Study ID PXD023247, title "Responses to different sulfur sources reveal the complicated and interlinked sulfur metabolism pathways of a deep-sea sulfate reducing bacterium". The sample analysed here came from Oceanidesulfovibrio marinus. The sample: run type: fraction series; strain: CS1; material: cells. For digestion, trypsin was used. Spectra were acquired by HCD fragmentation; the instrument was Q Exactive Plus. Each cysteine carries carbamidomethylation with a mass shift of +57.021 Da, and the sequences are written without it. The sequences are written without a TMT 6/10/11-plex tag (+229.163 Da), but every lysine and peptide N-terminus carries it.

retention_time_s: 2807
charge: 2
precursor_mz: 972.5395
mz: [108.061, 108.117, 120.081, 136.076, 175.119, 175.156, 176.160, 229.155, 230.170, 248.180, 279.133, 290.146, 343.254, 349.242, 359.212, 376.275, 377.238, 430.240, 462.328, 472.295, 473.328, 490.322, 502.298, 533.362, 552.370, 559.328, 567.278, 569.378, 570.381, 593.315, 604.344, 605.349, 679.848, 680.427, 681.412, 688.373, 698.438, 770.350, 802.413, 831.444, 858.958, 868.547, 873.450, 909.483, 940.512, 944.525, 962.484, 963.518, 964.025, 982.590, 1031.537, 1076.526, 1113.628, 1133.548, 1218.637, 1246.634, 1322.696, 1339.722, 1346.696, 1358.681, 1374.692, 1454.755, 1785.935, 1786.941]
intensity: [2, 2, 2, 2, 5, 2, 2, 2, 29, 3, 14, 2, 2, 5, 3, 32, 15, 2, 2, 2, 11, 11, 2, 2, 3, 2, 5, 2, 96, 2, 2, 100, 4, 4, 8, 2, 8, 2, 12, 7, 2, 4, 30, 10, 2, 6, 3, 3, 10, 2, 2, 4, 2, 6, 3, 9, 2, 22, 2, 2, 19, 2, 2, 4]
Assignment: FLDPEMNGIQPPK (99%)
Modifications: only the fixed ones; Molecular formula: C83[13C]8H144N18[15N]2O24S; Calculated mass: 1943.0592 Da; Bond coverage: 11 of 12; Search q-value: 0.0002; Order not fixed by the main ion series: P4-E5
Ion assignments:
y1	376.28
y2	473.33
y3	570.38
y4	698.44
y6	868.55
y7	982.59
y8	1113.63
y10	1339.72
y11	1454.76
b1	377.24
b2	490.32
b3	605.35
b5	831.44
b6	962.48
b7	1076.53
b8	1133.55
b9	1246.63
b10	1374.69
y3-H2O	552.37
y4-H2O	680.43
y4-NH3	681.41
y10-NH3	1322.70
a1	349.24
a2	462.33
a9	1218.64
a10	1346.70
precursor-NH3++	964.03
Imm-F	120.08
whole tag	230.17